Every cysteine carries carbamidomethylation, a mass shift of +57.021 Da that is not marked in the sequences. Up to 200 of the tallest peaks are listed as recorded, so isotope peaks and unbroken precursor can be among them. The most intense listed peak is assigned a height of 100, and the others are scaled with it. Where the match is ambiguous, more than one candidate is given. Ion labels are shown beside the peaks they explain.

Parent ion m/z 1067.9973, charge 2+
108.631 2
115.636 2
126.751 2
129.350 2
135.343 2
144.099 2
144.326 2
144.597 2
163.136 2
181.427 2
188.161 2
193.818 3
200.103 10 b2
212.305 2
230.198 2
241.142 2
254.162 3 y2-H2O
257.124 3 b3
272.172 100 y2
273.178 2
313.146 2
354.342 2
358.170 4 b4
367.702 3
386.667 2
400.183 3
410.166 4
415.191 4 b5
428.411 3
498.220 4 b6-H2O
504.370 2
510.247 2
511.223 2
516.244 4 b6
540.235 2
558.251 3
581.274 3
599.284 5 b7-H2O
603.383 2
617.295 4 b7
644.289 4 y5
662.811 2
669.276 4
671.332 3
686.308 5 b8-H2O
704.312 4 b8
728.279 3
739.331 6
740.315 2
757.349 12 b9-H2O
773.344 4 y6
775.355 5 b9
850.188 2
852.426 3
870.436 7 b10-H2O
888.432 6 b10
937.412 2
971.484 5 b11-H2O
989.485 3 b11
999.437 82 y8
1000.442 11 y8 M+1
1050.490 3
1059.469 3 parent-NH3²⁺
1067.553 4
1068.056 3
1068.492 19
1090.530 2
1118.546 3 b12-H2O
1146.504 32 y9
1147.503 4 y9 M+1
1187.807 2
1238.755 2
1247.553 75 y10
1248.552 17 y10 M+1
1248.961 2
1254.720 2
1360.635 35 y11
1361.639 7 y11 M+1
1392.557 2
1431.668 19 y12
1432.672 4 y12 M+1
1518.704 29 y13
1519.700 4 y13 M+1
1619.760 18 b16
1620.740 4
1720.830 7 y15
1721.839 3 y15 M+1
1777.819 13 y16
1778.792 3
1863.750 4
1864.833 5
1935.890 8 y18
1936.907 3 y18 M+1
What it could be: {"AQGTGTTSAITFPEEQEDPR": "secure, 99%"}
Modifications: none
Monoisotopic mass: 2133.9815 Da
Matched intensity: 79%
Stretches of unproven order: A1-Q2, P13-E14, E17-D18, P19-R20

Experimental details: The sample was prepared from Homo sapiens. How were the ions fragmented? By HCD.